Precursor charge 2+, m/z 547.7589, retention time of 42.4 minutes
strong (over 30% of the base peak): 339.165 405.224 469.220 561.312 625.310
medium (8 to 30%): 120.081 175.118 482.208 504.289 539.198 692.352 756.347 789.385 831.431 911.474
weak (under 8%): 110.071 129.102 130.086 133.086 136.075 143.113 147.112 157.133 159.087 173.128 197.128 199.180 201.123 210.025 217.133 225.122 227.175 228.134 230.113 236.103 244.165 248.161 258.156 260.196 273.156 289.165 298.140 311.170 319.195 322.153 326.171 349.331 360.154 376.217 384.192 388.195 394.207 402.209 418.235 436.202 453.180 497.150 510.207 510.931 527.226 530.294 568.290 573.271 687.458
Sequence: [Gln->pyro-Glu]-QLNMGVFM[Oxidation]R [0.99]
Modified residues: cyclisation to pyroglutamate on the N-terminus and oxidation on M8
Elemental formula: C47H75N13O13S2
Calculated mass: 1093.5049 Da
Precursor error: -1.5 ppm
Bonds covered: 7 of 8
Order not fixed by the main ion series: Q1-L2
Explained peaks: 175.118 -> y1+ +R, 322.153 -> y2+ +M[Oxidation], 469.220 -> y3+ +F, 568.290 -> y4+ +V, 625.310 -> y5+ +G, 756.347 -> y6+ +M, 225.122 -> b2+ +[Gln->pyro-Glu]-QL, 339.165 -> b3+ +N, 527.226 -> b5+ +MG, 258.156 -> y2-CH4SO+, 405.224 -> y3-CH4SO+, 504.289 -> y4-CH4SO+, 561.312 -> y5-CH4SO+, 692.352 -> y6-CH4SO+, 453.180 -> b4-NH3+, 197.128 -> a2+, 311.170 -> a3+, 120.081 -> immonium F

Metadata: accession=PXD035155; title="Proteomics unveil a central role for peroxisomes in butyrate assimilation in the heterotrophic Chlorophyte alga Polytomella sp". Origin (species): Polytomella sp. SAG 198.80. Sample details: strain: SAG 198.80; material: cells; medium: HBP medium with butyrate (1 gC/L); time: exponential growth phase. For digestion, trypsin was used. Instrument used: Q Exactive HF.